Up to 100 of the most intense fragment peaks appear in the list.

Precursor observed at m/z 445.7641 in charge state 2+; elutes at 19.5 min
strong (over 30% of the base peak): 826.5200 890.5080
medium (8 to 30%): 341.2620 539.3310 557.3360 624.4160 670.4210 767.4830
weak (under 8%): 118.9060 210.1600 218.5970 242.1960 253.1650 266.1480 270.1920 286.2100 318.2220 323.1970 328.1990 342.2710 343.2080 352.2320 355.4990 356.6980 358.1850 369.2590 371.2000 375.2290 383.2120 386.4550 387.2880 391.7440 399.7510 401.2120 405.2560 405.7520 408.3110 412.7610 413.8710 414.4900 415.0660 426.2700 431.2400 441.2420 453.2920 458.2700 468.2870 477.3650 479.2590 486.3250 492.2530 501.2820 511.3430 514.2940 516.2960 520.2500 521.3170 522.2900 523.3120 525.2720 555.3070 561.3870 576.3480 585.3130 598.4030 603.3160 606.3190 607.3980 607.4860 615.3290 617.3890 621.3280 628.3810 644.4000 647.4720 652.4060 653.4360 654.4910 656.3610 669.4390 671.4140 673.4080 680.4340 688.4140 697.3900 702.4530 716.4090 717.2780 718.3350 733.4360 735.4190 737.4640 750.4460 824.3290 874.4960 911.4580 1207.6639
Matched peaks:
ion	m/z
y3 +SIR	375.2290
y5 +VM[+15.9949]	621.3280
b2 +RL	270.1920
b3 +V	369.2590
b4 +M[+15.9949]	516.2960
b6 +SI	716.4090
y4-CH4SO	458.2700
y5-CH4SO	557.3360
y6-CH4SO	670.4210
b2-NH3	253.1650
b3-NH3	352.2320
b5-CH4SO	539.3310
b5-H2O	585.3130
b6-CH4SO	652.4060
a2	242.1960
a3	341.2620
a6	688.4140
Match: RLVM[+15.9949]SIR
P(correct): 90%
Chemical formula: C37H71N13O10S
Bond coverage: 4 of 6

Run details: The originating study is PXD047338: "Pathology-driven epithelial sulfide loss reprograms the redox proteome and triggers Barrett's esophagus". Sample source (organism): Homo sapiens. Sample conditions: material: esophageal biopsy. Enzyme used for proteolysis: trypsin. Mass spectrometer used: timsTOF Pro 2.